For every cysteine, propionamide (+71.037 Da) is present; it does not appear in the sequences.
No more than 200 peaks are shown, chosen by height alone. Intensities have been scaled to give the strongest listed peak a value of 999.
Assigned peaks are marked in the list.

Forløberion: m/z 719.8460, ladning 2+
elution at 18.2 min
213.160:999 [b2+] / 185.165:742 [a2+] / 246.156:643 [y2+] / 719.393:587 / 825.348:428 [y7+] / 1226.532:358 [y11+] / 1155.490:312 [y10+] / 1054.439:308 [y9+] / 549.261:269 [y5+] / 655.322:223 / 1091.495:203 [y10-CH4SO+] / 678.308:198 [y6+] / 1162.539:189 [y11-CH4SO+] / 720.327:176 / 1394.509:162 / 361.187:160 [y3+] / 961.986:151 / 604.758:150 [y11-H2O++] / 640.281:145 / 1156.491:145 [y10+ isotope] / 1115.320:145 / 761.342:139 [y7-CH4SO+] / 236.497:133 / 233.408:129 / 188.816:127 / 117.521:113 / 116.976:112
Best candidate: VLATTQM(+15.99)Q(+0.98)STDAR
Confidence in the match: 99%
Formula: C57H99N17O24S; Calculated mass: 1437.6770 Da; Error: +0.3 ppm; Intensity explained: 70%

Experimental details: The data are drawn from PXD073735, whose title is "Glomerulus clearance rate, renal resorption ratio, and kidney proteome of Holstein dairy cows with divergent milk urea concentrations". The sample analysed here came from Bos taurus. Sample details: strain: German Holstein; material: kidney cortex and medulla; medium: total mixed ration, 15% crude protein. Proteins were digested with trypsin. MS/MS acquired on Q Exactive HF.